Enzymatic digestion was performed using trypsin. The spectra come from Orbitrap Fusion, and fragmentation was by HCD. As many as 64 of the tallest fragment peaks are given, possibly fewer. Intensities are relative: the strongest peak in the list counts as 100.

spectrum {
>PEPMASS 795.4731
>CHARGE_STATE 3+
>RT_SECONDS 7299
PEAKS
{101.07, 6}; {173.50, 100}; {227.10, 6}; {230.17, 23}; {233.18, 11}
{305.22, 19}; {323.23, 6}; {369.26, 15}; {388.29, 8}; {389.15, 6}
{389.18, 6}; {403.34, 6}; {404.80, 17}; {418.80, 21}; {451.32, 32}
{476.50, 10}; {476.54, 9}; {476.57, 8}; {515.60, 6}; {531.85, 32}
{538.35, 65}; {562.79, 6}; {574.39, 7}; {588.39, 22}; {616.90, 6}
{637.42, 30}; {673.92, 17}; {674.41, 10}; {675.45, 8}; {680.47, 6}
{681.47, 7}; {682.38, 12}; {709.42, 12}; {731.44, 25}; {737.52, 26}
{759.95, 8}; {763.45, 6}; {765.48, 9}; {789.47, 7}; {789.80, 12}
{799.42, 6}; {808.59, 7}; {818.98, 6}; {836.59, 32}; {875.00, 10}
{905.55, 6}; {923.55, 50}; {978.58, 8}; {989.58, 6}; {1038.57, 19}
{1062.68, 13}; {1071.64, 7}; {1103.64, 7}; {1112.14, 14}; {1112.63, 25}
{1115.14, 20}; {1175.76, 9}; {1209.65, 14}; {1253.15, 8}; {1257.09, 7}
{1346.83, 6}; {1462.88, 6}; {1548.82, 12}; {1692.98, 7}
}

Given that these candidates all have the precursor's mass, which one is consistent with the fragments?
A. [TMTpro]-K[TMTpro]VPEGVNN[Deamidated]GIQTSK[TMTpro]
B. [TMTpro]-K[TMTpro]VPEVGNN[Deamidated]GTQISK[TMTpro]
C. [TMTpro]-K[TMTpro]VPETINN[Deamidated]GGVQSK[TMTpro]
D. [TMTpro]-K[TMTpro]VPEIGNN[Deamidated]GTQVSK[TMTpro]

D, sequence [TMTpro]-K[TMTpro]VPEIGNN[Deamidated]GTQVSK[TMTpro]. b and y ions that find a matching peak: 9 for A, 9 for B, 10 for C and 21 for D.

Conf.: 99%
Annotated peaks: {"imm Q": 101.07, "internal PE": 227.10, "tag ion": 305.22, "b1++": 369.26, "b2++": 418.80, "y1": 451.32, "b4++": 531.85, "y2": 538.35, "b5++": 588.39, "b6++": 616.90, "y3": 637.42, "b7++": 673.92, "b8++": 731.44, "b1": 737.52, "b9++": 759.95, "y4": 765.48, "parent-H2O+++": 789.47, "parent-NH3+++": 789.80, "a2": 808.59, "b2": 836.59, "y6-H2O": 905.55, "y6": 923.55, "y7": 1038.57, "b4": 1062.68, "b5": 1175.76, "y9": 1209.65, "b7": 1346.83, "y12": 1548.82}